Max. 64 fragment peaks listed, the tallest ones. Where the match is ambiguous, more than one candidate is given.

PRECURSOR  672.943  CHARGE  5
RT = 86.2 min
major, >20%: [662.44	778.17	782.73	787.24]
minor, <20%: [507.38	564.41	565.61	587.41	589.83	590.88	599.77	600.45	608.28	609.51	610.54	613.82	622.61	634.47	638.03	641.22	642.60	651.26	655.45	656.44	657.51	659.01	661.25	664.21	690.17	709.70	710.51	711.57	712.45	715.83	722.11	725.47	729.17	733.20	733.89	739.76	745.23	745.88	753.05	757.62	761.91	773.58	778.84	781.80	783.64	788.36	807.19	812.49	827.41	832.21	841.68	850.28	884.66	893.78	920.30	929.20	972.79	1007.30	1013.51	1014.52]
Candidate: SETIRPELSNASDKVASASSLSQDEVKELNR (0.90)
Mods: none
Chemical formula: C138H234N42O55
Calculated mass: 3359.6805 Da
Taxon: Staphylococcus aureus
Measured neutral mass: 3359.679 Da
Explained peaks: b5 (587.41) | y10++ (609.51) | y13++ (753.05) | b23+++ (787.24) | b9 (1013.51) | b9 isotope (1014.52)

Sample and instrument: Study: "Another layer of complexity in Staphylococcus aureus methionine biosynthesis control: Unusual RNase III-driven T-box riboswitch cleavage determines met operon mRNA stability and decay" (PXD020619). The analysed material came from Staphylococcus aureus subsp. aureus str. Newman. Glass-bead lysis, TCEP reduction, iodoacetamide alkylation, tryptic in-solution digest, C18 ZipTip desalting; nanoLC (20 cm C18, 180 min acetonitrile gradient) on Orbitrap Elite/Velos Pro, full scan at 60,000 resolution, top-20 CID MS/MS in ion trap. Protein cleavage by trypsin. Method used for fragmentation: CID. Fragment m/z values are accurate only to about 0.5.